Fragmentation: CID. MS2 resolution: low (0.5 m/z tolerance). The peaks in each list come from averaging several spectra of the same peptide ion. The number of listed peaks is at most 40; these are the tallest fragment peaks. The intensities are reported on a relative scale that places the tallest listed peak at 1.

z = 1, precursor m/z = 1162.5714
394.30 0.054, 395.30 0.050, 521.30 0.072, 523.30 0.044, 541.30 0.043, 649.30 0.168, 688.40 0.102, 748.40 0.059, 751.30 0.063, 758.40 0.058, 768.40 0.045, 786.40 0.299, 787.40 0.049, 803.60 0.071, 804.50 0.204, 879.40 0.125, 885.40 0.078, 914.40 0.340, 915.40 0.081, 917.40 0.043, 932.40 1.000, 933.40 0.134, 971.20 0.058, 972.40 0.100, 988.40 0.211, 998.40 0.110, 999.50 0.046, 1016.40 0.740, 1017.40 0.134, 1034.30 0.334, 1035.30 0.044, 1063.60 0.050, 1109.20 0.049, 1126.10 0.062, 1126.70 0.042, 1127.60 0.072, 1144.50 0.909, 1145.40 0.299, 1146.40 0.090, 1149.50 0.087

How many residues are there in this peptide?
9 residues long.

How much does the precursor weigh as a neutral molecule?
The value is 1161.564 Da, the product of (m/z − 1.00728) and 1.

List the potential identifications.
VMPFFEQHK (prob. 0.99)

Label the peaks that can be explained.
688.40 [y(5)]; 932.40 [y(7) +PF]; 751.30 [b(6)]; 879.40 [b(7) +Q]; 1016.40 [b(8) +H]; 914.40 [y(7)-18]; 998.40 [b(8)-18]; 988.40 [a(8)]; 1144.50 [prec-18]; 915.40 [y(7)-18+i]; 933.40 [y(7)+i]; 999.50 [b(8)-18+i]; 1017.40 [b(8)+i]

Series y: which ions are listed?
y5 and y7.

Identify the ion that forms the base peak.
m/z 932.40 is y(7): the last 7 residues (PFFEQHK), charge 1+.

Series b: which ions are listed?
b6, b7 and b8.